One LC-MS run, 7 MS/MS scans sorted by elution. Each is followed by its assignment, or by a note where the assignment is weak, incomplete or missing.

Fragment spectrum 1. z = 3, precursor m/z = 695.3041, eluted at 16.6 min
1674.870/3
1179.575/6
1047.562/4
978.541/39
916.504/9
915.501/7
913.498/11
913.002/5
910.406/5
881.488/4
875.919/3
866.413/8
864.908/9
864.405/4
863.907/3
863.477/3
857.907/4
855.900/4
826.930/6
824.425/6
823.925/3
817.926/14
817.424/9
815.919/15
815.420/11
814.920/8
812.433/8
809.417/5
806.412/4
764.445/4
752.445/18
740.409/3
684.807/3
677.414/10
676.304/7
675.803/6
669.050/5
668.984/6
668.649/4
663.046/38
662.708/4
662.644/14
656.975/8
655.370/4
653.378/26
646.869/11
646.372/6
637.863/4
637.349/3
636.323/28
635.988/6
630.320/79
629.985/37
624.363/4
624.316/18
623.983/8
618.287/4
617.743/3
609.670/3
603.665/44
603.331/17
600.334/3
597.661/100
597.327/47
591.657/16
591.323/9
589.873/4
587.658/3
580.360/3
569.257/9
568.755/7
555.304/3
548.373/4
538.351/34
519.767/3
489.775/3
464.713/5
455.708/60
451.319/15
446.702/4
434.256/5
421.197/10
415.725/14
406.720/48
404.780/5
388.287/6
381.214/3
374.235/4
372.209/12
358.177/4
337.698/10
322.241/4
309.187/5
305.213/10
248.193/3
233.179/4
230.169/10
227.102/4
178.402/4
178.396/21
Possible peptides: {"[TMTpro]-S[Phospho]RSGS[Phospho]S[Phospho]PEVDSK[TMTpro]": 0.85, "[TMTpro]-SRS[Phospho]GS[Phospho]S[Phospho]PEVDSK[TMTpro]": 0.15}
The peaks do not settle the modification site.
Molecular formula: C64[13C]14H135N18[15N]4O37P3 | Theoretical neutral mass: 2082.8922 Da | Precursor error: -0.8 ppm | Intensity explained: 17% | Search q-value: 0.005 | Measured neutral mass: 2082.890 Da
Annotation, taking the likeliest candidate: 451.319 [y1 +K[TMTpro]] | 538.351 [y2 +S] | 653.378 [y3 +D] | 752.445 [y4 +V] | 881.488 [y5 +E] | 978.541 [y6 +P] | 489.775 [y6 2+] | 358.177 [b3 2+ +[TMTpro]-S[Phospho]RS] | 863.477 [y5-H2O] | 1047.562 [y7-H3PO4] | 309.187 [b3-H3PO4 2+] | 337.698 [b4-H3PO4 2+] | 421.197 [b5-H3PO4 2+] | 617.743 [b8-H3PO4 2+] | 662.644 [prec-H3PO4 3+] | 305.213 [whole tag]

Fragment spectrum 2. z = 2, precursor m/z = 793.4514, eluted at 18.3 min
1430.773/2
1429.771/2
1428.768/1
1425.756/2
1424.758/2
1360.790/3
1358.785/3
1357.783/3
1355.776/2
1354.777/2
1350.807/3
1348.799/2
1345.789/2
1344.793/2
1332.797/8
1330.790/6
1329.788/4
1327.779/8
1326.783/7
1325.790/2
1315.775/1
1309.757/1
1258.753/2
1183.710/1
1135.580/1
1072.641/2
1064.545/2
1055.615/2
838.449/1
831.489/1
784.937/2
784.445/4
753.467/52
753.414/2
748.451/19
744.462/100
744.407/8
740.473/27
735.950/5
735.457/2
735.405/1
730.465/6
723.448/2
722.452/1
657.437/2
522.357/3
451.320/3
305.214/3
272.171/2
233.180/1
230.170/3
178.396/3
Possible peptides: {"[TMTpro]-PVRT[Phospho]PEAK[TMTpro]": 0.95}
Molecular formula: C55[13C]14H119N14[15N]4O21P | Theoretical neutral mass: 1584.8886 Da | Precursor error: -0.2 ppm | Intensity explained: 51% | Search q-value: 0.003 | Measured neutral mass: 1584.888 Da
Annotation: 451.320 [y1 +K[TMTpro]] | 522.357 [y2 +A] | 748.451 [y4 +PE] | 657.437 [b3 +[TMTpro]-PVR] | 838.449 [b4 +T[Phospho]] | 1064.545 [b6 +PE] | 1135.580 [b7 +A] | 831.489 [y5-H3PO4] | 740.473 [b4-H3PO4] | 744.462 [prec-H3PO4 2+] | 784.445 [prec-H2O 2+] | 784.937 [prec-NH3 2+] | 305.214 [whole tag]

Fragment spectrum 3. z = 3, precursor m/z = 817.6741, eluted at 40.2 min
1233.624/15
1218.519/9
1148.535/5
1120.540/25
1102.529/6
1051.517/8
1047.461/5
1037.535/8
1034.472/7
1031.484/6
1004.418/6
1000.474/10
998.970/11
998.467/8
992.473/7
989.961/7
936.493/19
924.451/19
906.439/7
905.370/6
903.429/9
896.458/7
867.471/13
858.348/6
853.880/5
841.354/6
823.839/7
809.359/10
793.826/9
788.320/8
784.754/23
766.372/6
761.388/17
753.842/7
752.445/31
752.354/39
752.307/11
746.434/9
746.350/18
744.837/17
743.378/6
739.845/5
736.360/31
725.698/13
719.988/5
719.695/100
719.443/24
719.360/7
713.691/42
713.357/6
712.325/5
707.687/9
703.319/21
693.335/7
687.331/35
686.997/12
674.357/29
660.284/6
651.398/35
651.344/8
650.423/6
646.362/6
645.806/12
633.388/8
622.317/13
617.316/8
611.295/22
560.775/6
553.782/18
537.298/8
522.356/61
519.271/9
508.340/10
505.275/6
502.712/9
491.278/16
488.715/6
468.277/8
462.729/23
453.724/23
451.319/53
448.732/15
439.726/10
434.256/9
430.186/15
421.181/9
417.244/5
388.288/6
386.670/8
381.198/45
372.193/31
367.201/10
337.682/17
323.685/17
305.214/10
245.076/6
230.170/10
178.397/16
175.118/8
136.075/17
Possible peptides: {"[TMTpro]-YS[Phospho]HSYLS[Phospho]DS[Phospho]DTEAK[TMTpro]": 0.99}
Molecular formula: C84[13C]14H152N19[15N]4O43P3 | Theoretical neutral mass: 2449.9978 Da | Precursor error: +1.1 ppm | Intensity explained: 35% | Measured neutral mass: 2450.000 Da
Annotation: 451.319 [y1 +K[TMTpro]] | 522.356 [y2 +A] | 651.398 [y3 +E] | 752.445 [y4 +T] | 867.471 [y5 +D] | 1034.472 [y6 +S[Phospho]] | 468.277 [b1 +[TMTpro]-Y] | 386.670 [b3 2+ +S[Phospho]H] | 430.186 [b4 2+ +S] | 633.388 [y3-H2O] | 936.493 [y6-H3PO4] | 1051.517 [y7-H3PO4] | 1218.519 [y8-H3PO4] | 537.298 [b2-H3PO4] | 674.357 [b3-H3PO4] | 337.682 [b3-H3PO4 2+] | 761.388 [b4-H3PO4] | 841.354 [b4-H2O] | 381.198 [b4-H3PO4 2+] | 421.181 [b4-H2O 2+] | 924.451 [b5-H3PO4] | 1004.418 [b5-H2O] | 462.729 [b5-H3PO4 2+] | 502.712 [b5-H2O 2+] | 1037.535 [b6-H3PO4] | 519.271 [b6-H3PO4 2+] | 660.284 [b8-H3PO4 2+] | 136.075 [immonium Y] | 305.214 [whole tag]

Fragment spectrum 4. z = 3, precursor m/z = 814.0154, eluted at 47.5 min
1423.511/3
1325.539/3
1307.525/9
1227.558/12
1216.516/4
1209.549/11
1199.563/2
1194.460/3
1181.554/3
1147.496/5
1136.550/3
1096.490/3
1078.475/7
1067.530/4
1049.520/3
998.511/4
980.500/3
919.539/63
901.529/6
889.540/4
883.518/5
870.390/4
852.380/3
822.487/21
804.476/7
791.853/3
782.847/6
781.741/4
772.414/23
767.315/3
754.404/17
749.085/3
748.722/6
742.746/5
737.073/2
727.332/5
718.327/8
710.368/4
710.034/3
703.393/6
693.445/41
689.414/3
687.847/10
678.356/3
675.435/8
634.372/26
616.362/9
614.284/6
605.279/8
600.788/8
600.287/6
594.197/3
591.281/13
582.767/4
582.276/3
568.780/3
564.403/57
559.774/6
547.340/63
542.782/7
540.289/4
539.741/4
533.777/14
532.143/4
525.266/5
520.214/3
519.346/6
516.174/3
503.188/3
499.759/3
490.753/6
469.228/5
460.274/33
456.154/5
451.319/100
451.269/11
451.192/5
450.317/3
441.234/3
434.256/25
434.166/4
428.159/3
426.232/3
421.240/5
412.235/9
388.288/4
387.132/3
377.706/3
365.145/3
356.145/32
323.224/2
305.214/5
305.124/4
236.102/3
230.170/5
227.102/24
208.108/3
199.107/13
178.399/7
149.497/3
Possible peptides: {"[TMTpro]-EISS[Phospho]S[Phospho]PES[Phospho]C[Carbamidomethyl]PEEIK[TMTpro]": 0.98}
Molecular formula: C81[13C]14H159N18[15N]4O43P3S | Theoretical neutral mass: 2439.0216 Da | Precursor error: +1.1 ppm | Intensity explained: 62% | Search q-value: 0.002 | Measured neutral mass: 2439.024 Da
Annotation: 451.319 [y1 +K[TMTpro]] | 564.403 [y2 +I] | 693.445 [y3 +E] | 822.487 [y4 +E] | 919.539 [y5 +P] | 460.274 [y5 2+] | 540.289 [y6 2+ +C[Carbamidomethyl]] | 434.256 [b1 +[TMTpro]-E] | 547.340 [b2 +I] | 634.372 [b3 +S] | 1194.460 [b7] | 675.435 [y3-H2O] | 804.476 [y4-H2O] | 901.529 [y5-H2O] | 451.269 [y5-H2O 2+] | 687.847 [y9-H3PO4 2+] | 616.362 [b3-H2O] | 703.393 [b4-H3PO4] | 870.390 [b5-H3PO4] | 1096.490 [b7-H3PO4] | 1423.511 [b9-H3PO4] | 519.346 [a2] | 199.107 [int PE-CO] | 227.102 [int PE] | 356.145 [int PEE] | 387.132 [int C[Carbamidomethyl]PE] | 469.228 [int PEEI] | 516.174 [int C[Carbamidomethyl]PEE] | 305.214 [whole tag]

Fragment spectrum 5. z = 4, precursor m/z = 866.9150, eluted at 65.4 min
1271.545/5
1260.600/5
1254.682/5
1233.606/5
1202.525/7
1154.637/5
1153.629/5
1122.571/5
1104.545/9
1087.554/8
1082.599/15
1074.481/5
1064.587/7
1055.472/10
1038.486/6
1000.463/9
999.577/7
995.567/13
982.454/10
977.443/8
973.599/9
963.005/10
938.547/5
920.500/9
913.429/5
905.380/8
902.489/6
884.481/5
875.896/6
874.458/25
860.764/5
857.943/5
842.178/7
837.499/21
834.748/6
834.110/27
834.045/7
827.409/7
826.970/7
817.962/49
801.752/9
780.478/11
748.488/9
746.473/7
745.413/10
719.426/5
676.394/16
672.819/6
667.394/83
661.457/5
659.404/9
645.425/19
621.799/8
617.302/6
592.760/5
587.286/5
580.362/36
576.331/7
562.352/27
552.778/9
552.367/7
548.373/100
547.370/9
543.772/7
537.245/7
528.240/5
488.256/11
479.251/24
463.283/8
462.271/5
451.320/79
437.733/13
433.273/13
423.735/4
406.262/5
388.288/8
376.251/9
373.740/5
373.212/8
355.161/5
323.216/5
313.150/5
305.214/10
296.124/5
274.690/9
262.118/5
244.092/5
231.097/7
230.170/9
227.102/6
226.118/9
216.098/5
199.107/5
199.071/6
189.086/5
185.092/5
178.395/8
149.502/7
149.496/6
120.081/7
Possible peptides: {"[TMTpro]-ASVNS[Phospho]ETESSFNINENTTASGTGLSEK[TMTpro] with an M+2 precursor": 0.45, "[TMTpro]-ASVNS[Phospho]ETESSFNIN[Deamidated]ENTTASGTGLSEK[TMTpro] with an M+1 precursor": 0.20, "[TMTpro]-ASVNS[Phospho]ETESSFNINEN[Deamidated]TTASGTGLSEK[TMTpro] with an M+1 precursor": 0.15, "[TMTpro]-ASVNS[Phospho]ETESSFN[Deamidated]INENTTASGTGLSEK[TMTpro] with an M+1 precursor": 0.15}
Either deamidation, or the instrument picked a heavier isotope.
Measured neutral mass: 3463.631 Da (M+2 peak)
Annotation, taking the likeliest candidate: 451.320 [y1 +K[TMTpro]] | 580.362 [y2 +E] | 667.394 [y3 +S] | 780.478 [y4 +L] | 837.499 [y5 +G] | 938.547 [y6 +T] | 995.567 [y7 +G] | 1082.599 [y8 +S] | 1153.629 [y9 +A] | 1254.682 [y10 +T] | 1087.554 [y18 2+] | 376.251 [b1 +[TMTpro]-A] | 463.283 [b2 +S] | 562.352 [b3 +V] | 676.394 [b4 +N] | 1202.525 [b8] | 1064.587 [y8-H2O] | 745.413 [b5-H3PO4] | 874.458 [b6-H3PO4] | 1055.472 [b7-H2O] | 1104.545 [b8-H3PO4] | 1271.545 [b9-H2O] | 216.098 [int ASG] | 120.081 [immonium F] | 305.214 [whole tag] | 1154.637 [y9 M+1]

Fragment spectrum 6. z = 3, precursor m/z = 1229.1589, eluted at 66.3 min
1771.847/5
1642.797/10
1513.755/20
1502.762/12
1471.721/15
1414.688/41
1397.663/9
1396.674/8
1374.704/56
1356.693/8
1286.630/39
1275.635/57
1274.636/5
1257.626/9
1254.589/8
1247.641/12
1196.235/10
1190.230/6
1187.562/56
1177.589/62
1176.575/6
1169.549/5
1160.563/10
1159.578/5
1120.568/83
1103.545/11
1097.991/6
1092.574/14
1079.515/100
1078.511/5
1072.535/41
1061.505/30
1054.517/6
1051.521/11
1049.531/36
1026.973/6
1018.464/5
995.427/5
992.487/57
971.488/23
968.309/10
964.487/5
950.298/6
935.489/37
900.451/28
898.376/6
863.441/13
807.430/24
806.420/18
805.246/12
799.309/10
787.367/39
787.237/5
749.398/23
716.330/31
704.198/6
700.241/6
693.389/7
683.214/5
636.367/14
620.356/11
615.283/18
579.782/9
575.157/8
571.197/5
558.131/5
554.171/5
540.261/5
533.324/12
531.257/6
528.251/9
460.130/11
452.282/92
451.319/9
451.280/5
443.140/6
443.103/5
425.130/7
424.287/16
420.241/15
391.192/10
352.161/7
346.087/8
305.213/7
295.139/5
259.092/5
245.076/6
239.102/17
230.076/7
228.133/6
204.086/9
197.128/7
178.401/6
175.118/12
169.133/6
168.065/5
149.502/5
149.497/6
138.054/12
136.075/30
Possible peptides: {"[TMTpro]-FPSGNQGGAGPS[Phospho]QGSGGGTGGS[Phospho]VYTEDNDDDLYG with an M+1 precursor": 0.20, "[TMTpro]-FPSGNQGGAGPS[Phospho]QGS[Phospho]GGGTGGSVYTEDNDDDLYG with an M+1 precursor": 0.15, "[TMTpro]-FPSGNQGGAGPSQGS[Phospho]GGGTGGS[Phospho]VYTEDNDDDLYG with an M+1 precursor": 0.10, "[TMTpro]-FPSGNQGGAGPS[Phospho]QGSGGGT[Phospho]GGSVYTEDNDDDLYG with an M+1 precursor": 0.10}
The peaks do not settle the modification site.
Measured neutral mass: 3684.455 Da (M+1 peak)
Annotation, taking the likeliest candidate: 239.102 [y2 +YG] | 452.282 [b1 +[TMTpro]-F] | 636.367 [b3 +PS] | 693.389 [b4 +G] | 807.430 [b5 +N] | 935.489 [b6 +Q] | 1049.531 [b8 +GG] | 1120.568 [b9 +A] | 1177.589 [b10 +G] | 1274.636 [b11 +P] | 1103.545 [b9-NH3] | 1159.578 [b10-H2O] | 1160.563 [b10-NH3] | 1257.626 [b11-NH3] | 1471.721 [b13-H3PO4] | 424.287 [a1] | 1092.574 [a9] | 346.087 [int DDD] | 460.130 [int DNDD] | 136.075 [immonium Y] | 305.213 [whole tag] | 1275.635 [b11 M+1]

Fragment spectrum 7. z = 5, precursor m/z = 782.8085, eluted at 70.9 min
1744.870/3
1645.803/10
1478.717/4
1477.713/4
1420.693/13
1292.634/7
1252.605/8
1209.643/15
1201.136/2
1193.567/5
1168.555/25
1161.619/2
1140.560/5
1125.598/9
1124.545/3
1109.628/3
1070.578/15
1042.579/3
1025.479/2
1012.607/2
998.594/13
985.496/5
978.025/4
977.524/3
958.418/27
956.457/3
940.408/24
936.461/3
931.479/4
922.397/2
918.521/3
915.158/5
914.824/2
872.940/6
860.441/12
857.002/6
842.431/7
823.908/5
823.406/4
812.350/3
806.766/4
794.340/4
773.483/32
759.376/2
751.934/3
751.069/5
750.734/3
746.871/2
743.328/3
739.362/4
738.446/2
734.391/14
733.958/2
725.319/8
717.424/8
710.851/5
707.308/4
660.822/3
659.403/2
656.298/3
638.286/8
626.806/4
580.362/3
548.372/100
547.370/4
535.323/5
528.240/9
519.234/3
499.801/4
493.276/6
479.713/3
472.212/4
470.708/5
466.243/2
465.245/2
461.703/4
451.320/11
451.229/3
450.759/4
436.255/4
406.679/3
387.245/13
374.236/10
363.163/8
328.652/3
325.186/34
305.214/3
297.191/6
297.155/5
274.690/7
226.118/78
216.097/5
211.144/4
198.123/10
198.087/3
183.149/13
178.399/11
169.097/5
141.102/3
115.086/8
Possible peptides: {"[TMTpro]-S[Phospho]PSSSQPLPQVPAPAQSQTQFHVQPQPQPK[TMTpro]": 0.90}
Molecular formula: C158[13C]14H272N43[15N]4O54P | Theoretical neutral mass: 3909.0071 Da | Precursor error: -0.3 ppm | Intensity explained: 68% | Measured neutral mass: 3909.006 Da
Annotation: 451.320 [y1 +K[TMTpro]] | 548.372 [y2 +P] | 274.690 [y2 2+] | 773.483 [y4 +PQ] | 387.245 [y4 2+] | 998.594 [y6 +PQ] | 499.801 [y6 2+] | 977.524 [y14 2+] | 1125.598 [y17 2+ +PAQ] | 750.734 [y17 3+] | 1209.643 [y19 2+ +PA] | 806.766 [y19 3+] | 914.824 [y22 3+ +PQV] | 472.212 [b1 +[TMTpro]-S[Phospho]] | 656.298 [b3 +PS] | 743.328 [b4 +S] | 958.418 [b6 +SQ] | 1168.555 [b8 +PL] | 659.403 [y3-NH3] | 1109.628 [y7-NH3] | 1201.136 [y19-NH3 2+] | 638.286 [b3-H2O] | 725.319 [b4-H2O] | 812.350 [b5-H2O] | 860.441 [b6-H3PO4] | 940.408 [b6-H2O] | 1070.578 [b8-H3PO4] | 1140.560 [a8] | 141.102 [int PA-CO] | 169.097 [int PA] | 183.149 [int PL-CO] | 198.087 [int SQ-H2O] | 198.123 [int QP-CO] | 211.144 [int PL] | 216.097 [int SQ] | 226.118 [int QP] | 297.155 [int PAQ] | 325.186 [int PQV] | 436.255 [int QPLP] | 451.229 [int QPQP] | 465.245 [int PAPAQ] | 493.276 [int PQVPA] | 535.323 [int PLPQV] | 305.214 [whole tag] | 751.069 [y17 3+ M+1] | 915.158 [y22 3+ M+1] | 978.025 [y14 2+ M+1]

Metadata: The sample derives from Homo sapiens. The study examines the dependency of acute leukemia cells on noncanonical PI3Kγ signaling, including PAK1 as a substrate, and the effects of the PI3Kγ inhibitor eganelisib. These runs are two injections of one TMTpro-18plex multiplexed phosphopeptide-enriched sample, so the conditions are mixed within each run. Experimental condition: extract: phosphopeptide enrichment (Fe-NTA). Proteins were cut into peptides with trypsin. Run on Orbitrap Fusion Lumos, fragmented with HCD.